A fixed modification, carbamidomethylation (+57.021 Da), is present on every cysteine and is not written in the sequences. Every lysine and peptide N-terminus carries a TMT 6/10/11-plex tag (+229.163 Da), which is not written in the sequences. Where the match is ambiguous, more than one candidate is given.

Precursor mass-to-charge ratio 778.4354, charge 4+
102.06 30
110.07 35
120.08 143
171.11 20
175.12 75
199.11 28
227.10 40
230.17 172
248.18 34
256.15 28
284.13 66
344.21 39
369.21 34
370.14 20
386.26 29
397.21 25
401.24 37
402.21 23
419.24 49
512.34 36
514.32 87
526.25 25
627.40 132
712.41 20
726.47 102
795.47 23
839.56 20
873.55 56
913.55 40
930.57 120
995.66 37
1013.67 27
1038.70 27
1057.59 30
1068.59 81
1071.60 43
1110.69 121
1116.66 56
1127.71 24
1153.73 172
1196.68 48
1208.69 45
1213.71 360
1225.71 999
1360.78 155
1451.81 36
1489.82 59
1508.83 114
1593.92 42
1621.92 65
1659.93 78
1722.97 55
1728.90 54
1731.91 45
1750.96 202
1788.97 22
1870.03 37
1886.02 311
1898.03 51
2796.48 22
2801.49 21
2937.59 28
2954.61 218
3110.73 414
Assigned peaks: {"175.12": "y1", "419.24": "y3", "873.55": "y5", "930.57": "y6", "1116.66": "y7", "1213.71": "y8", "1360.78": "y9", "1489.82": "y10", "1659.93": "y12", "1788.97": "y13", "1886.02": "y14", "344.21": "b1", "401.24": "b2", "514.32": "b3", "627.40": "b4", "726.47": "b5", "839.56": "b6", "995.66": "b7", "1110.69": "b8", "1225.71": "b9", "1451.81": "b11", "1508.83": "b12", "1621.92": "b13", "1750.96": "b14", "1898.03": "b15", "402.21": "y3-NH3", "913.55": "y6-NH3", "1196.68": "y8-NH3", "1208.69": "b9-NH3", "1593.92": "a13", "1722.97": "a14", "1870.03": "a15", "3110.73": "parent", "171.11": "int GL", "199.11": "int PE-CO", "227.10": "int PE", "284.13": "int PEG", "397.21": "int PEGL", "512.34": "int GPK", "526.25": "int PEGLE", "795.47": "int PWGPK", "102.06": "immonium E", "120.08": "immonium F", "230.17": "cleaved tag"}
Candidate sequences:
#1 NGLLVIRDDPEGLEFPWGPKPFR, probability 0.99
Mods: only the fixed ones | Elemental formula: C140[13C]8H226N34[15N]2O37 | Calculated monoisotopic mass: 3109.7119 Da | Bond coverage: 20 of 22 | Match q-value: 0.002 | Protein's organism: Homo sapiens

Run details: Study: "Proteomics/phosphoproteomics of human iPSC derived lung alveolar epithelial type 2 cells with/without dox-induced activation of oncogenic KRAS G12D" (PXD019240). Organism(s): Homo sapiens. For digestion, trypsin was used. The experiment used Q Exactive HF-X as its mass spectrometer. Fragment peaks have been charge-reduced to 1+ wherever their charge could be determined.